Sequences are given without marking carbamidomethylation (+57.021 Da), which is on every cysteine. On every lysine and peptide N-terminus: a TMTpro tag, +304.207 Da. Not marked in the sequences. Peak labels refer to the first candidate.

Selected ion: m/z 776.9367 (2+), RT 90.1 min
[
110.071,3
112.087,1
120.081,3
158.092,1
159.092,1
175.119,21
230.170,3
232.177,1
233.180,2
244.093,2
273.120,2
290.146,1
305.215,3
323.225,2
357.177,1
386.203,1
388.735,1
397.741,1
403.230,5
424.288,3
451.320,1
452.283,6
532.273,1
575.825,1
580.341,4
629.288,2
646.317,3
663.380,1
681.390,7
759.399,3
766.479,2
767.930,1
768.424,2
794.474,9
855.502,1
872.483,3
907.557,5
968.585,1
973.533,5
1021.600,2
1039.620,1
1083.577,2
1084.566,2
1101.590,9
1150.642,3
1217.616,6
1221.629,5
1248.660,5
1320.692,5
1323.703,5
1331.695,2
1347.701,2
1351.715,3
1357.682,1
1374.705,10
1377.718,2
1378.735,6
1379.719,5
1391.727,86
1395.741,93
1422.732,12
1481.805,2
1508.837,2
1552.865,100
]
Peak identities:
| m/z | ion |
|---|---|
| 175.119 | y1 |
| 290.146 | y2 |
| 403.230 | y3 |
| 532.273 | y4 |
| 646.317 | y5 |
| 759.399 | y6 |
| 872.483 | y7 |
| 973.533 | y8 |
| 1101.590 | y9 |
| 452.283 | b1 |
| 580.341 | b2 |
| 681.390 | b3 |
| 794.474 | b4 |
| 907.557 | b5 |
| 1021.600 | b6 |
| 1150.642 | b7 |
| 158.092 | y1-NH3 |
| 273.120 | y2-NH3 |
| 386.203 | y3-NH3 |
| 629.288 | y5-NH3 |
| 1083.577 | y9-H2O |
| 1084.566 | y9-NH3 |
| 663.380 | b3-H2O |
| 424.288 | a1 |
| 766.479 | a4 |
| 767.930 | prec-H2O²⁺ |
| 768.424 | prec-NH3²⁺ |
| 1552.865 | prec |
| 357.177 | int(LNE) |
| 112.087 | imm(R-NH3) |
| 120.081 | imm(F) |
| 305.215 | tag ion |
Proposed peptides:
1) FQTLLNELDR 99%
Modified residues: only the fixed ones | Elemental formula: C63[13C]7H114N16[15N]2O21 | Calculated mass: 1551.8581 Da | Mass error: +0.5 ppm | Backbone bonds with an ion: 9 of 9 | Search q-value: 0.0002 | Order taken from the database: none

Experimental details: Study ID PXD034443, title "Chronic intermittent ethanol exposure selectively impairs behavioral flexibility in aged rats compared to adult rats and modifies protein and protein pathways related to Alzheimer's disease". Material from Rattus norvegicus was analysed. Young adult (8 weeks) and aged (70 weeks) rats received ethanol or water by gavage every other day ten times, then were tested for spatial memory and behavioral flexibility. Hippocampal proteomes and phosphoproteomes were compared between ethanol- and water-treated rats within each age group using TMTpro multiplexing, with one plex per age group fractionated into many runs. Digest: trypsin. Which instrument? Q Exactive HF.